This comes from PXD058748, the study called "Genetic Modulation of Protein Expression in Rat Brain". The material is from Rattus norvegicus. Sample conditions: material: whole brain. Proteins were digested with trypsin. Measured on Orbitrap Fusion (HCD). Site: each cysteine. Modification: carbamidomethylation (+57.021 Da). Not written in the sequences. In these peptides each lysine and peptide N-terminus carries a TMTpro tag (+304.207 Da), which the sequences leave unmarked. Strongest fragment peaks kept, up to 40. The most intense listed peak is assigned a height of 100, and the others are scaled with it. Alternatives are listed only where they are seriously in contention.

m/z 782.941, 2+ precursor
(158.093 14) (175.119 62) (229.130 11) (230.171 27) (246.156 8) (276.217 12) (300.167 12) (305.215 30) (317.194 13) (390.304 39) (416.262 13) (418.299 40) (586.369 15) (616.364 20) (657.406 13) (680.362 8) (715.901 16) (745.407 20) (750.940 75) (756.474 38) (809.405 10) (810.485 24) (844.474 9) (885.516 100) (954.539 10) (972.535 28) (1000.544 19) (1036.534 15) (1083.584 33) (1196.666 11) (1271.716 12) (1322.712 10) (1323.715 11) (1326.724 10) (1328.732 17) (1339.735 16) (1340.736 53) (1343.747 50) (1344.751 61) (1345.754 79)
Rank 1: LM(ox)DEVAGIVAAR
How sure: 99%
Modified residues: oxidation on M2
Intensity explained: 61%
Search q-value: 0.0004
Protein match: Cytosolic acyl coenzyme A thioester hydrolase (Acot7, Q64559)
Taxon: Rattus norvegicus
Stretches of unproven order: none
Interpreted peaks:
m/z 158.093: y1-NH3+
m/z 175.119: y1+
m/z 229.130: y2-NH3+
m/z 246.156: y2+
m/z 300.167: y3-NH3+
m/z 305.215: tag ion
m/z 317.194: y3+
m/z 390.304: a1+
m/z 416.262: y4+
m/z 418.299: b1+
m/z 586.369: y6+
m/z 616.364: b3-CH4SO+
m/z 657.406: y7+
m/z 680.362: b3+
m/z 745.407: b4-CH4SO+
m/z 750.940: prec-CH4SO++
m/z 756.474: y8+
m/z 809.405: b4+
m/z 844.474: b5-CH4SO+
m/z 885.516: y9+
m/z 972.535: b7-CH4SO+
m/z 1000.544: y10+
m/z 1036.534: b7+
m/z 1083.584: y11-CH4SO+